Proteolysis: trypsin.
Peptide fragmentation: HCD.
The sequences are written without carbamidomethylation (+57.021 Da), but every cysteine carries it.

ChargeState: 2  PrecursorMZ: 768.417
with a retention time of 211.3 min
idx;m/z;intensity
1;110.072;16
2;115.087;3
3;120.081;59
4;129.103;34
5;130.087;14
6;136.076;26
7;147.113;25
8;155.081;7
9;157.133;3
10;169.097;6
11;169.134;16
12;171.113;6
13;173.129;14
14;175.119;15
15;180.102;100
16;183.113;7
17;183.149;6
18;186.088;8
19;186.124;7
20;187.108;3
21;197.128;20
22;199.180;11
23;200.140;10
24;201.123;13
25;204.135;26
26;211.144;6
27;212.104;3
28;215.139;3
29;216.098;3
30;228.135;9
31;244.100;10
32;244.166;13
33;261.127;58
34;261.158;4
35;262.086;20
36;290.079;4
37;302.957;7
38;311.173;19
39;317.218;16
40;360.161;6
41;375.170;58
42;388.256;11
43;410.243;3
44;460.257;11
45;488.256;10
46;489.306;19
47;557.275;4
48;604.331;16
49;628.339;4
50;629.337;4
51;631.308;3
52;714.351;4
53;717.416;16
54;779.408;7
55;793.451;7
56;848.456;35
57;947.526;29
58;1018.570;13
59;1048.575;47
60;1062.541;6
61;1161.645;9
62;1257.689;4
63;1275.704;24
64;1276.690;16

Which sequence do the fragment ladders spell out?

Precursor m/z 768.417 at 2+ works out to 1534.819 Da neutral mass.

y series, C-terminal end first, starting from the mass of water plus a proton (19.018):
y1 147.113: +128.095 = K
y2 204.135: +57.022 = G
y3 317.218: +113.083 = L/I
y4 388.256: +71.038 = A
y5 489.306: +101.050 = T
y6 604.331: +115.025 = D
y7 717.416: +113.085 = L/I
y8 848.456: +131.040 = M
y9 947.526: +99.070 = V
y10 1048.575: +101.049 = T
y12 1275.704: +227.129 = tentatively A + R, or L/I + N, or Q + V, order unknown
From the end of the y ladder to the whole peptide (MH+): 260.12 = tentatively L/I + M(+15.99), or P + Y, order unknown

b-ion series, N-terminus onward, starting at 1.007 (a proton):
b2 261.127: +260.120 = tentatively L/I + M(+15.99), or P + Y, order unknown
b3 375.170: +114.043 = N
b4 488.256: +113.086 = L/I

Sequence with mass gaps: [260.120]NLTVMLDTALGK. Read L as L or I.

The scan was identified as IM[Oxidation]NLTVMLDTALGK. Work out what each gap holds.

260.120 = IM[Oxidation] (calculated 260.119)
The peptide's calculated mass is 1534.810 Da.

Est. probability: 99%
Annotation:
129.10 → y1-H2O
130.09 → y1-NH3
147.11 → y1
171.11 → internal-LG
173.13 → internal-TV-CO
183.11 → internal-TV-H2O
186.12 → y2-H2O
187.11 → y2-NH3
197.13 → b2-CH4SO
200.14 → internal-NL-CO
201.12 → internal-TV
204.14 → y2
215.14 → internal-LT
228.14 → internal-NL
261.13 → b2
262.09 → internal-M[Oxidation]N
311.17 → b3-CH4SO
317.22 → y3
360.16 → internal-MLD
375.17 → b3
388.26 → y4
460.26 → a4
488.26 → b4
489.31 → y5
604.33 → y6
717.42 → y7
848.46 → y8
947.53 → y9
1048.58 → y10
1257.69 → y12-H2O
1275.70 → y12